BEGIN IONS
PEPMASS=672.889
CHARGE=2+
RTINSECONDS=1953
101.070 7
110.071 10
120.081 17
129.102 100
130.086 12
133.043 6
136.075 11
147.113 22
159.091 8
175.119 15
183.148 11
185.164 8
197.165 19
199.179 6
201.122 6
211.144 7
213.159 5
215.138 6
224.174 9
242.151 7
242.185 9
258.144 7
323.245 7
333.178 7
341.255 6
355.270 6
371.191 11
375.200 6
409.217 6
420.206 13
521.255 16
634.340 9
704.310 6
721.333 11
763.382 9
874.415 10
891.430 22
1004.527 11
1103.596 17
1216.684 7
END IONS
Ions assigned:
mz,ion
147.113,y1 +K
375.200,y4 +NGG
721.333,y8
891.430,y10 +GI
1103.596,y12 +IV
1216.684,y13 +L
242.185,b2 +KL
355.270,b3 +I
129.102,y1-H2O
130.086,y1-NH3
704.310,y8-NH3
874.415,y10-NH3
224.174,b2-H2O
Sequences that fit: {"KLIVGIGGMTNGGK": 0.99}
PTMs: none; Calculated monoisotopic mass: 1343.7595 Da; Matched intensity: 49%; Measured neutral mass: 1343.763 Da

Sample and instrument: Sample details: run type: standard. Fragmentation was done with HCD. Source: synthetic peptides.